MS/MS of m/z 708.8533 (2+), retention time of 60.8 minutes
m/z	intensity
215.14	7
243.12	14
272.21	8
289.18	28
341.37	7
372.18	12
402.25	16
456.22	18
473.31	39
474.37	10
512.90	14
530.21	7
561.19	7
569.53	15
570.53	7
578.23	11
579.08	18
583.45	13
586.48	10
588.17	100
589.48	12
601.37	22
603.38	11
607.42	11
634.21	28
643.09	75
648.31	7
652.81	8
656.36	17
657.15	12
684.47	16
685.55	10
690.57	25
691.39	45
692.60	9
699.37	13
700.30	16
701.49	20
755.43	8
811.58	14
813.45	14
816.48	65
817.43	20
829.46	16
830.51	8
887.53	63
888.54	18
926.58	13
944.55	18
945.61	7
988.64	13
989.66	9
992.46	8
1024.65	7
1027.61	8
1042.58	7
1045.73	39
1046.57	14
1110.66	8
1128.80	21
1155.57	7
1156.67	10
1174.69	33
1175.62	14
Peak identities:
- 289.18: y2+ +RN
- 402.25: y3+ +L
- 473.31: y4+ +A
- 701.49: y6+ +LD
- 816.48: y7+ +D
- 887.53: y8+ +A
- 988.64: y9+ +T
- 1045.73: y10+ +G
- 1174.69: y11+ +E
- 243.12: b2+ +LE
- 372.18: b3+ +E
- 530.21: b5+ +GT
- 601.37: b6+ +A
- 829.46: b8+ +DL
- 944.55: b9+ +D
- 1128.80: b11+ +AL
- 643.09: b12++ +R
- 272.21: y2-NH3+
- 684.47: y6-NH3+
- 1027.61: y10-H2O+
- 1156.67: y11-H2O+
- 583.45: b6-H2O+
- 811.58: b8-H2O+
- 926.58: b9-H2O+
- 1110.66: b11-H2O+
- 215.14: a2+
- 588.17: y5+ or y11++
- 474.37: y4+ isotope
- 685.55: y6-NH3+ isotope
- 817.43: y7+ isotope
- 830.51: b8+ isotope
- 888.54: y8+ isotope
- 945.61: b9+ isotope
- 989.66: y9+ isotope
- 1046.57: y10+ isotope
- 1175.62: y11+ isotope
Best match: LEEGTADLDALRN
Match probability: 99%
Modifications: none
Calculated monoisotopic mass: 1415.6892 Da
Bonds covered: 11 of 12

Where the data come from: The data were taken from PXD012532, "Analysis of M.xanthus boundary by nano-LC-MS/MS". The sample is from Myxococcus xanthus DK 1622. Proteomics of Myxococcus xanthus colony boundaries formed between wild-type DK1622 and the incompatible immunity mutant ΔMXAN_0049 on agar plates. Cells from the boundary zone are compared with cells from non-boundary interaction zones (DK1622 against DK1622 and ΔMXAN_0049 against ΔMXAN_0049), with three biological replicates each. Sample conditions: strain: DK1622; material: colony cells from interaction zone; medium: CTT agar (1.5%); pairing: wild type with wild type (non-boundary); genotype: wild type. For digestion, trypsin was used. Mass spectrometer: LTQ Orbitrap Velos. Fragmentation method: CID. Fragment m/z values are accurate only to about 0.5.